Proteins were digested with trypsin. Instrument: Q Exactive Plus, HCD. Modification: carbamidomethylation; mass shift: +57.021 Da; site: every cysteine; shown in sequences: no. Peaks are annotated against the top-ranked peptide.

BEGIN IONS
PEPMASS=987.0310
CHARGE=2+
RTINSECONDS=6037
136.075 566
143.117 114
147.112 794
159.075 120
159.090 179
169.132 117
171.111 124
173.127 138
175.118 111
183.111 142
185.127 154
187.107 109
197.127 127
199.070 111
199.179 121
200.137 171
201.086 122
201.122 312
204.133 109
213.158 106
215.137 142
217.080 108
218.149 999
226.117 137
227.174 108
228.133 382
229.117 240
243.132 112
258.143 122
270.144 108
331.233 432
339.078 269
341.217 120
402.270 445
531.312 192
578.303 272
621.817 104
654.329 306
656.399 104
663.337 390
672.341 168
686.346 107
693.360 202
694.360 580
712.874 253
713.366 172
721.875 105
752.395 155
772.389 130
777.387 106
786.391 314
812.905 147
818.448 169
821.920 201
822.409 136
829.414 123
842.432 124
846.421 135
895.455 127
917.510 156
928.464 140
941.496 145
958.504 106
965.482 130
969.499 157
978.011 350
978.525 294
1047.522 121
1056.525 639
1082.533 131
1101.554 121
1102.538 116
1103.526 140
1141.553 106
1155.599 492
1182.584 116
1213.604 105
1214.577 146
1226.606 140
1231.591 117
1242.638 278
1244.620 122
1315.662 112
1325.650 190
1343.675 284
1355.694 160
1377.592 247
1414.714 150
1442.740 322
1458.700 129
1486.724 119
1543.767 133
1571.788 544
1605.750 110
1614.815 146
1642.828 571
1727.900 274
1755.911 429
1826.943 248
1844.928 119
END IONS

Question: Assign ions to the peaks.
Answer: 147.112 is y1+ | 218.149 is y2+ | 331.233 is y3+ | 402.270 is y4+ | 531.312 is y5+ | 818.448 is y8+ | 752.395 is y14++ | 958.504 is y18++ | 228.133 is b3+ | 341.217 is b4+ | 842.432 is b8+ | 941.496 is b9+ | 1056.525 is b10+ | 1155.599 is b11+ | 578.303 is b11++ | 1242.638 is b12+ | 621.817 is b12++ | 1343.675 is b13+ | 672.341 is b13++ | 1442.740 is b14+ | 721.875 is b14++ | 1571.788 is b15+ | 786.391 is b15++ | 1642.828 is b16+ | 821.920 is b16++ | 1755.911 is b17+ | 1826.943 is b18+ | 201.122 is y2-NH3+ | 1614.815 is y15-H2O+ | 1727.900 is y16-H2O+ | 1325.650 is b13-H2O+ | 663.337 is b13-H2O++ | 712.874 is b14-H2O++ | 713.366 is b14-NH3++ | 777.387 is b15-H2O++ | 812.905 is b16-H2O++ | 200.137 is a3+ | 978.011 is precursor-H2O++ | 978.525 is precursor-NH3++ | 143.117 is int(GL-CO) | 171.111 is int(GL) | 185.127 is int(AL) | 187.107 is int(VS) | 199.070 is int(ES-H2O) | 199.179 is int(LL-CO) | 201.086 is int(EA) | 215.137 is int(LE-CO) | 217.080 is int(ES) | 227.174 is int(LL) | 229.117 is int(VE) | 243.132 is int(LE)

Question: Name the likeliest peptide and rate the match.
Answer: GGLLESERVDVSTVEALAK (confidence 99%)

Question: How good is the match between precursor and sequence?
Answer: That is an error of -0.1 ppm, since the calculated m/z is 987.0311.